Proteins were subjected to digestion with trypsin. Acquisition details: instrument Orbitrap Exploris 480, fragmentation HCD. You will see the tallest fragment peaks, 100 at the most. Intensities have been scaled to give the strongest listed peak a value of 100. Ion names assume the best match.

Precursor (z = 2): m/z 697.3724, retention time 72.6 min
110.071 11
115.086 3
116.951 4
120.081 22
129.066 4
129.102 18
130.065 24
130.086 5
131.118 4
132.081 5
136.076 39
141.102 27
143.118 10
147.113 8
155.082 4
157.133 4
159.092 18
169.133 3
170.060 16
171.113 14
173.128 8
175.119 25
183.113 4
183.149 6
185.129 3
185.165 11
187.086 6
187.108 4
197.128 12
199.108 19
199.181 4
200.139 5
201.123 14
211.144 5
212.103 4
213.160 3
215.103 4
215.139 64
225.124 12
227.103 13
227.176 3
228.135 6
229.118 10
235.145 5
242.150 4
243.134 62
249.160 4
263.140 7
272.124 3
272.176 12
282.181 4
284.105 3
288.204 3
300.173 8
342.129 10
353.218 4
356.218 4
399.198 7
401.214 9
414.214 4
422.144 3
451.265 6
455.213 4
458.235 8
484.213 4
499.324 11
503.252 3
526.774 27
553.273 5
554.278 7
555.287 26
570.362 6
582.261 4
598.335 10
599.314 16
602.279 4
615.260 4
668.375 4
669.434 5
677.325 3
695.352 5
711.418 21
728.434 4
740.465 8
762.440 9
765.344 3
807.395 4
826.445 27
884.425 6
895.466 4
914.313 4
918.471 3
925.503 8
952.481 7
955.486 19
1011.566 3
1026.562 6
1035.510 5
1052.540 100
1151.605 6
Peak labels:
175.119,y1 +R
288.204,y2 +I
451.265,y3 +Y
598.335,y4 +F
711.418,y5 +L
826.445,y6 +D
955.486,y7 +E
1052.540,y8 +P
526.774,y8++
1151.605,y9 +V
243.134,b2 +EL
1035.510,y8-NH3
225.124,b2-H2O
215.139,a2
169.133,internal-VP-CO
185.165,internal-LV-CO
197.128,internal-VP
199.108,internal-PE-CO
201.123,internal-DL-CO
213.160,internal-LV
227.103,internal-PE
229.118,internal-DL
342.129,internal-PED
455.213,internal-PEDL
602.279,internal-PEDLF
765.344,internal-PEDLFY
120.081,F immonium
136.076,Y immonium
Leading candidate: ELVPEDLFYIR
P(correct): 0.99
Mods: none; Chemical formula: C66H100N14O19; Calculated monoisotopic mass: 1392.7289 Da; Bonds covered: 9 of 10; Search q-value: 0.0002; Precursor neutral mass: 1392.730 Da; Peptide ends: one end was not made by the enzyme; Residues whose order the peaks leave open: E1-L2